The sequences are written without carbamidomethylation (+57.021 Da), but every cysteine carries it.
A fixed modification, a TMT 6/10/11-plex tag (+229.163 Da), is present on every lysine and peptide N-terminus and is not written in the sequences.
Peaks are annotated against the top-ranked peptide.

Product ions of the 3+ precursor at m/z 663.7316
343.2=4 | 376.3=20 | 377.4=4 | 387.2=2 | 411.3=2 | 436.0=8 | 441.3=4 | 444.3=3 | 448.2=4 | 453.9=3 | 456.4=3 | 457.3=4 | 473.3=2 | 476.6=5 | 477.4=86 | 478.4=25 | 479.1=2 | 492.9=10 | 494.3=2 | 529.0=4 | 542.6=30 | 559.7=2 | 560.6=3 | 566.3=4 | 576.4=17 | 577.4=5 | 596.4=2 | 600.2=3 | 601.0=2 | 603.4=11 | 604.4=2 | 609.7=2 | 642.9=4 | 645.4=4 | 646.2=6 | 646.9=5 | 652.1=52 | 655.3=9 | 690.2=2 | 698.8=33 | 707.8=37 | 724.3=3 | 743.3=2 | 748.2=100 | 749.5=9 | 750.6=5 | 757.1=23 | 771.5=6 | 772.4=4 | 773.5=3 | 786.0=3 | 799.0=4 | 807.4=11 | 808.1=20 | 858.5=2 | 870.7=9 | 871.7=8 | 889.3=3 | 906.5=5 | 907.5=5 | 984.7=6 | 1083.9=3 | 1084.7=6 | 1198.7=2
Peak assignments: y1 +K at 376.3 | y2 +T at 477.4 | y3 +V at 576.4 | y6 +N(+0.98)QS at 906.5 | b1 +L at 343.2 | b2 +L at 456.4 | b3 +F at 603.4 | b5 +PA at 771.5 | b6 +V at 870.7 | b7 +N at 984.7 | b7++ at 492.9 | b8++ +V at 542.6 | b9 +N(+0.98) at 1198.7 | b11++ +QS at 707.8 | b12++ +V at 757.1 | b13++ +T at 807.4 | b11-H2O++ at 698.8 | b12-H2O++ at 748.2 | y1 M+1 at 377.4 | y2 M+1 at 478.4 | y3 M+1 at 577.4 | b3 M+1 at 604.4
Plausible peptides:
- LLFPAVNVN(+0.98)QSVTK: fairly high
PTMs: deamidation on N9; Theoretical neutral mass: 1988.1712 Da; Precursor error: +0.9 ppm; Bonds covered: 11 of 13; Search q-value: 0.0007; Source protein: Adenosylhomocysteinase (PAPYR_7721, A0ABQ8UEP3); Position in protein: 207-220; Observed mass: 1988.173 Da; Stretches of unproven order: P4-A5, Q10-S11

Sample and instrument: Organism of origin: Paratrimastix pyriformis. Peptides were generated by digestion with trypsin. Spectra from Orbitrap Fusion, fragmentation method CID. Fragment m/z values are accurate only to about 0.5.